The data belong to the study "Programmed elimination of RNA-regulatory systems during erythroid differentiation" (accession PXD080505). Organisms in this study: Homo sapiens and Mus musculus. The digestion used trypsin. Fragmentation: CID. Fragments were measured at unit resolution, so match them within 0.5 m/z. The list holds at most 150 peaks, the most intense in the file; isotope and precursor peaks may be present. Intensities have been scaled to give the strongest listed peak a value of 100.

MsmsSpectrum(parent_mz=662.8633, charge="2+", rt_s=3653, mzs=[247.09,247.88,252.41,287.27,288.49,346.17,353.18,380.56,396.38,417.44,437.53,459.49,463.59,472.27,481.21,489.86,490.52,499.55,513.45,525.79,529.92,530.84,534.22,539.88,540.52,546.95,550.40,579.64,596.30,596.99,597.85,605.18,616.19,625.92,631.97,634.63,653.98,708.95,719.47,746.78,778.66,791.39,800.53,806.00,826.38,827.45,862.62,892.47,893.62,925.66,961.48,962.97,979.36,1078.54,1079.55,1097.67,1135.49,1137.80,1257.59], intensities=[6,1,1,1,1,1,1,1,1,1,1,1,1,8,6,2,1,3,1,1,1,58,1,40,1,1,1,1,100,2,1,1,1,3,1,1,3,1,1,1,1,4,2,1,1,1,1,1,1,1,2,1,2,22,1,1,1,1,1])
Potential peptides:
#1 [TMT6plex]-GLVYETSVLD 90%
Precursor error: -0.3 ppm | Intensity explained: 15% | Backbone bonds with an ion: 2 of 9 | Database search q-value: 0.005 | Measured neutral mass: 1323.712 Da | Stretches of unproven order: G1-E5, T6-V8, L9-D10
Matched peaks: 247.09 y2; 791.39 b5; 1078.54 b8; 481.21 b3-H2O; 961.48 b7-H2O; 653.98 precursor-H2O++; 1079.55 b8 isotope